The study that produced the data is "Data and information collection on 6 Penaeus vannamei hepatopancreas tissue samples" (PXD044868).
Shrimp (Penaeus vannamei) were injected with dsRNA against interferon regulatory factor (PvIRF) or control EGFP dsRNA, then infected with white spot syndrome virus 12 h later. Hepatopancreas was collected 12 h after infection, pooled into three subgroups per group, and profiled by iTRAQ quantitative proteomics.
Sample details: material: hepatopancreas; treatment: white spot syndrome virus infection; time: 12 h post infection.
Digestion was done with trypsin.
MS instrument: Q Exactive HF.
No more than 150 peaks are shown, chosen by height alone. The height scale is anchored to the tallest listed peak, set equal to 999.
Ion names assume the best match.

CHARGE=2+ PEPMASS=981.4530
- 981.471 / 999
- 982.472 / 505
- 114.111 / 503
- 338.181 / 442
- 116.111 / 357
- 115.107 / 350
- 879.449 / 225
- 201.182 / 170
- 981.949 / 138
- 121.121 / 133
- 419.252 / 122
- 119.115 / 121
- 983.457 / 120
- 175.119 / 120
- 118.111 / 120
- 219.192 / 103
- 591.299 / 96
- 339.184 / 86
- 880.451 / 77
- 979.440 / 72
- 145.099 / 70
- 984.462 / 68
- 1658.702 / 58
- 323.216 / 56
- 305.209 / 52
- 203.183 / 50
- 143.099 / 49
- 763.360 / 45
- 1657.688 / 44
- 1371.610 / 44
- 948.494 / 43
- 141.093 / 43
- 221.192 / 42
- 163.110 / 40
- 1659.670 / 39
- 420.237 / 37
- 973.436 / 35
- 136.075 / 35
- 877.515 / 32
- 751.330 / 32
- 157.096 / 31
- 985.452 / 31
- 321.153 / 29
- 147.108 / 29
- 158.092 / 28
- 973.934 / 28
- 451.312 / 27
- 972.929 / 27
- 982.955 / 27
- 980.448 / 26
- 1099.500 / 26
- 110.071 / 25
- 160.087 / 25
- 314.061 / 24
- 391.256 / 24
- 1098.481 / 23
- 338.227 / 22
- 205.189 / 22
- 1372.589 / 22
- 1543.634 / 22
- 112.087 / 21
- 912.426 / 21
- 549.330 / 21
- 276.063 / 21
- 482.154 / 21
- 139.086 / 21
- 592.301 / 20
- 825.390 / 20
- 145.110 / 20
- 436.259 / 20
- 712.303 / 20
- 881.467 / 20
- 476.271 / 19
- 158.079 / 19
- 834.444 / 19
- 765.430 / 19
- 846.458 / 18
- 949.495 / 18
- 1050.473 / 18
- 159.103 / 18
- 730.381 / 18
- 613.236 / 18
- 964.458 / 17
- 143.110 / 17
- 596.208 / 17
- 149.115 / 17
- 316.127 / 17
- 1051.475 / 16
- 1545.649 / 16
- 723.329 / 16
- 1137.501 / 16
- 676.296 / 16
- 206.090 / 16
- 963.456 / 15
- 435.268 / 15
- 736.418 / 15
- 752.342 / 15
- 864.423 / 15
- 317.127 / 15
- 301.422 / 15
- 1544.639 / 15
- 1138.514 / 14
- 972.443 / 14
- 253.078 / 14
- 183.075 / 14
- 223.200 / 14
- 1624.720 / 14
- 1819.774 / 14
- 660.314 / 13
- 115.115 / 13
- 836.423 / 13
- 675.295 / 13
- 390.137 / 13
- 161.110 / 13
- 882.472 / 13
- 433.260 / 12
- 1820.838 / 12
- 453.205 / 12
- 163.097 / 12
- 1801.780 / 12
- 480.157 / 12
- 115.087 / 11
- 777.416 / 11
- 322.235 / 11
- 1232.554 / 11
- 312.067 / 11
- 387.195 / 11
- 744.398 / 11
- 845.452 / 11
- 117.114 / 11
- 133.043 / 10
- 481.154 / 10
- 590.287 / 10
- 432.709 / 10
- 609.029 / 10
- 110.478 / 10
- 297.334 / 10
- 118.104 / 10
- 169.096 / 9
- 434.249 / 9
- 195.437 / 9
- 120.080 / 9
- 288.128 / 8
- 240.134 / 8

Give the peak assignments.
175.12 = y(1) +R | 338.18 = y(2) +Y | 453.21 = y(3) +D | 613.24 = y(4) +C(+57.02) | 712.30 = y(5) +V | 825.39 = y(6) +L | 912.43 = y(7) +S | 983.46 = y(8) +A | 1098.48 = y(9) +D | 1371.61 = y(11) +C(+57.02)I | 1543.63 = y(13) +GD | 419.25 = b(1) +(+304.21)-N | 476.27 = b(2) +G | 591.30 = b(3) +D | 751.33 = b(4) +C(+57.02) | 864.42 = b(5) +I | 979.44 = b(6) +D | 1050.47 = b(7) +A | 1137.50 = b(8) +S | 1624.72 = b(12) | 158.09 = y(1)-17 | 321.15 = y(2)-17 | 596.21 = y(4)-17 | 391.26 = a(1) | 836.42 = a(5) | 972.44 = precursor-18^2+ | 972.93 = precursor-17^2+ | 112.09 = imm(R-17) | 133.04 = imm(C(cam)) | 136.08 = imm(Y) | 305.21 = intact tag | 114.11 = reporter | 115.11 = reporter | 115.12 = reporter | 116.11 = reporter | 117.11 = reporter | 118.10 = reporter | 118.11 = reporter | 119.12 = reporter | 121.12 = reporter | 339.18 = y(2) M+1 | 592.30 = b(3) M+1 | 973.44 = precursor-17^2+ M+1 | 973.93 = precursor-17^2+ M+2 | 980.45 = b(6) M+1 | 984.46 = y(8) M+1 | 1051.48 = b(7) M+1 | 1138.51 = b(8) M+1 | 1544.64 = y(13) M+1 | 1545.65 = y(13) M+2

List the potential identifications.
(+304.21)-NGDC(+57.02)IDASLVC(+57.02)DYR (firm, 99%)

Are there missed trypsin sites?
Missed cleavages: none.

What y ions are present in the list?
y1, y2, y3, y4, y5, y6, y7, y8, y9, y11 and y13.